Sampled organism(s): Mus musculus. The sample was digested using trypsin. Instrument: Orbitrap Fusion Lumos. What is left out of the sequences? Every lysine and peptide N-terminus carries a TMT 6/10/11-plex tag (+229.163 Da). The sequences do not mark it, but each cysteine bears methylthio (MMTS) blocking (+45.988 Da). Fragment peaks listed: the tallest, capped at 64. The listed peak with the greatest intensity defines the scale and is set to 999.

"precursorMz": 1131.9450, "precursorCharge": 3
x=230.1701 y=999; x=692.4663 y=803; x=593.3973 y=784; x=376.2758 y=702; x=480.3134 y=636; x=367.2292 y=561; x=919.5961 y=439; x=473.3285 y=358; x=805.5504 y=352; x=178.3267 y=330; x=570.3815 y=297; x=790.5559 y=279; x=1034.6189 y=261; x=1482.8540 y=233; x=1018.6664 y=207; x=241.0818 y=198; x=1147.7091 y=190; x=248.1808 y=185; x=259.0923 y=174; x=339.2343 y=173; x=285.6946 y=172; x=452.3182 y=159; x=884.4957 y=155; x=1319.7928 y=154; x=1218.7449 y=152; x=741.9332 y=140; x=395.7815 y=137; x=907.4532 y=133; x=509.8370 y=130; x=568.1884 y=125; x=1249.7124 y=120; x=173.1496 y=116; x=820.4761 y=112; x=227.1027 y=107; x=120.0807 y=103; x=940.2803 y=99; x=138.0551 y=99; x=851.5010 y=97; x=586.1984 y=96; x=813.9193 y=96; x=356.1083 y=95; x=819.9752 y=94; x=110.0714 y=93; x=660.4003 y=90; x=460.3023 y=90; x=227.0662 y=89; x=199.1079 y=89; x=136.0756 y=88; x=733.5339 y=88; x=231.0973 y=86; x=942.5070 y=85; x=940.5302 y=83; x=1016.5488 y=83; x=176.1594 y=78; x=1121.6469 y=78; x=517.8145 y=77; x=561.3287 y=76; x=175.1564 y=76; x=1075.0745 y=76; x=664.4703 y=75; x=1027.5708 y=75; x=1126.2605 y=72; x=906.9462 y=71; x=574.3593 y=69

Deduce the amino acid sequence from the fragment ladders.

Precursor m/z 1131.9450 at 3+ works out to 3392.813 Da neutral mass.

The y ions, taken from the C-terminus, build up from water plus a proton (19.018):
y1 376.2758: +357.2580 = K(+229.16)
y2 733.5339: +357.2581 = K(+229.16)
y3 790.5559: +57.0220 = G
y5 1018.6664: +228.1105 = possibly D + L/I, or E + V, or M + P (order not shown)
y6 1147.7091: +129.0427 = E
y7 1218.7449: +71.0358 = A
y8 1319.7928: +101.0479 = T
y9 1482.8540: +163.0612 = Y
From the end of the y ladder to the whole peptide (MH+): 1910.97 = unidentified residues

b ladder from the N-terminus, baseline proton = 1.007:
b1 367.2292: +366.2219 = H with the terminal +229.16
b2 480.3134: +113.0842 = L/I
b3 593.3973: +113.0839 = L/I
b4 692.4663: +99.0690 = V
b5 805.5504: +113.0841 = L/I
b6 919.5961: +114.0457 = N
b7 1034.6189: +115.0228 = D
b8 1121.6469: +87.0280 = S
b9 1249.7124: +128.0655 = Q

Across the two ladders, b 1249.7124 to the complement of y 1482.8540: 662.26 = unidentified residues

From these steps alone: HLLVLNDSQ{662.26}YTAE{228.1105}GKK. L is written for L/I.

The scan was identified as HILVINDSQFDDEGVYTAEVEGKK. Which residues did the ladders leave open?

662.26 = FDDEGV (calculated 662.255)
228.1105 = VE (calculated 228.111)
The whole peptide comes to 3392.807 Da, against 3392.813 measured.

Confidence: 99%
Fragment annotation:
110.0714 imm. H
120.0807 imm. F
136.0756 imm. Y
230.1701 whole tag
339.2343 a1
367.2292 b1
376.2758 y1
395.7815 y3++
452.3182 a2
460.3023 b6++
480.3134 b2
509.8370 y5++
517.8145 b7++
561.3287 b8++
574.3593 y6++
593.3973 b3
660.4003 y8++
664.4703 a4
692.4663 b4
733.5339 y2
741.9332 y9++
790.5559 y3
805.5504 b5
813.9193 b12++
819.9752 y11++
820.4761 y11++ isotope
884.4957 y12++
906.9462 b14++
907.4532 b14++ isotope
919.5961 b6
1018.6664 y5
1034.6189 b7
1121.6469 b8
1126.2605 prec-NH3+++
1147.7091 y6
1218.7449 y7
1249.7124 b9
1319.7928 y8
1482.8540 y9